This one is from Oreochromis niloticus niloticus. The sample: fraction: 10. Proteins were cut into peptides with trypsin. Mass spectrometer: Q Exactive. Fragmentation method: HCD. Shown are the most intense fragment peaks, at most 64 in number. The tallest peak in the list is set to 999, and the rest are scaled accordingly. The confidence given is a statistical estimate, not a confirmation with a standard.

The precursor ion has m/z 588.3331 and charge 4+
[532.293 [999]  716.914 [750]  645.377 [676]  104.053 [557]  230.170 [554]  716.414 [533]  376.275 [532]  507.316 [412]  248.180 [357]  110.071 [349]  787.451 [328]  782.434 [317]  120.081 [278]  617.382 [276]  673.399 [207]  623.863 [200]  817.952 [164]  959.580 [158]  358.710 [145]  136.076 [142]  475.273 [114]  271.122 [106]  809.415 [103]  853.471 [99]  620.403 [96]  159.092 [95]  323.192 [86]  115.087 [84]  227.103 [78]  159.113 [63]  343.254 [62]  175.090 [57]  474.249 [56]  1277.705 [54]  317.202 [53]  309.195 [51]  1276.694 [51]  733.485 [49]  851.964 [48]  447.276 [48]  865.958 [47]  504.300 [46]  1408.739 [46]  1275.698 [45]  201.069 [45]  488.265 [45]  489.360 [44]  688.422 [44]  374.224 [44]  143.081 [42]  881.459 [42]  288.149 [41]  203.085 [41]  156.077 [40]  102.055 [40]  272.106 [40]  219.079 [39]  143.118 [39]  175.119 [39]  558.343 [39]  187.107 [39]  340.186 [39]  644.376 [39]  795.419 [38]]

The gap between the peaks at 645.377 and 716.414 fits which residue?
The observed gap, 71.037, agrees with the residue mass of alanine (A), 71.037.

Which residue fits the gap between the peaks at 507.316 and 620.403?
Gap of 113.087 observed, consistent with residue mass 113.084 for leucine or isoleucine (L/I).

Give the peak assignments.
- E immonium, 102.055
- M immonium, 104.053
- int. AA-CO, 115.087
- int. AA, 143.081
- int. SV-CO, 159.113
- int. AM-CO, 175.090
- int. SV, 187.107
- int. MS-H2O, 201.069
- int. AM, 203.085
- int. MS, 219.079
- int. PE, 227.103
- intact tag, 230.170
- int. MR, 288.149
- b1, 317.202
- int. PEL, 340.186
- b2, 374.224
- y1, 376.275
- a3, 447.276
- int. SVMR, 474.249
- b3, 475.273
- a4, 504.300
- y2, 507.316
- b4, 532.293
- y7^2+, 558.343
- a5, 617.382
- y3, 620.403
- y8^2+, 623.863
- b5, 645.377
- y9^2+, 673.399
- a6, 688.422
- b6, 716.414
- y10^2+, 716.914
- y4, 733.485
- y11^2+, 782.434
- b7, 787.451
- b14^2+, 809.415
- y12^2+, 817.952
- y13^2+, 853.471
- b15^2+, 865.958
- y6, 959.580

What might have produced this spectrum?
[TMT6plex]-SGTGIAAMSVMRPELIMK[TMT6plex] - 0.99

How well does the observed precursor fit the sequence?
Expected m/z 588.3320; deviation +1.9 ppm.

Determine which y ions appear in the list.
y1, y2, y3, y4, y6, y7, y8, y9, y10, y11, y12 and y13.

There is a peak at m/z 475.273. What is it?
For m/z 475.273, the assignment is b3: the first 3 residues (SGT), charge 1+.

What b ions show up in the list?
b1, b2, b3, b4, b5, b6, b7, b14 and b15.